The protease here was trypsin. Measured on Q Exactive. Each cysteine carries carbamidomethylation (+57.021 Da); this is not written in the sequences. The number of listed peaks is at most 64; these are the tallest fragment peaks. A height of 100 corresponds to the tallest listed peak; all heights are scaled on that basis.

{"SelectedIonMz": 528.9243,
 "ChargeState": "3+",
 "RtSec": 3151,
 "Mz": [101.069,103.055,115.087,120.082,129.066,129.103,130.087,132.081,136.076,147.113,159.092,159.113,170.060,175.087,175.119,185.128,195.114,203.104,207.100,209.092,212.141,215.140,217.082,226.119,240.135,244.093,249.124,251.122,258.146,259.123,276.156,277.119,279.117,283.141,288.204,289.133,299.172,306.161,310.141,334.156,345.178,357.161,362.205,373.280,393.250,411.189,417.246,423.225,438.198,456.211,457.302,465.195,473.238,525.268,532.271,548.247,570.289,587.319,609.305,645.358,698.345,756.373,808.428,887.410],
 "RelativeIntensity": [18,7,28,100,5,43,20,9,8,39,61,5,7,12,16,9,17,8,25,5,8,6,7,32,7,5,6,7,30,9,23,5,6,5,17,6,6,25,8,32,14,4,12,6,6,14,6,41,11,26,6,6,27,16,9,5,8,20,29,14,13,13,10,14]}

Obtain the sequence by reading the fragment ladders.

Charge 3+ and m/z 528.9243 put the neutral mass of the precursor at 1583.751 Da.

The y ions, taken from the C-terminus, build up from water plus a proton (19.018):
y1 147.113: +128.095 = K
y2 276.156: +129.043 = E
y3 423.225: +147.069 = F
y4 609.305: +186.080 = W
y5 756.373: +147.068 = F
y6 887.410: +131.037 = M
Mass difference, last y ion to MH+: 697.35 = a gap, left open

b series, N-terminal end first, starting from the mass of a proton (1.007):
b? 345.178: +344.171 = a gap, left open
b? 473.238: +128.060 = Q
b? 570.289: +97.051 = P
b? 698.345: +128.056 = Q

These steps get as far as <gap 344.171>QPQMFWFEK, leaving the gaps open.

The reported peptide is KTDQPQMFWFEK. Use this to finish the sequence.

Gap 344.171 -> KTD (344.170)
The whole peptide comes to 1583.744 Da, against 1583.751 measured.

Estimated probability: 99%
Annotation: 147.113 is y1; 276.156 is y2; 423.225 is y3; 609.305 is y4; 756.373 is y5; 887.410 is y6; 345.178 is b3; 473.238 is b4; 570.289 is b5; 698.345 is b6; 129.103 is y1-H2O; 130.087 is y1-NH3; 258.146 is y2-H2O; 212.141 is b2-H2O; 456.211 is b4-NH3; 217.082 is internal TD; 226.119 is internal QP; 244.093 is internal DQ; 249.124 is internal FE-CO; 251.122 is internal MF-CO; 277.119 is internal FE; 279.117 is internal MF; 306.161 is internal FW-CO; 334.156 is internal FW; 357.161 is internal PQM; 465.195 is internal MFW; 120.082 is imm(F); 159.092 is imm(W)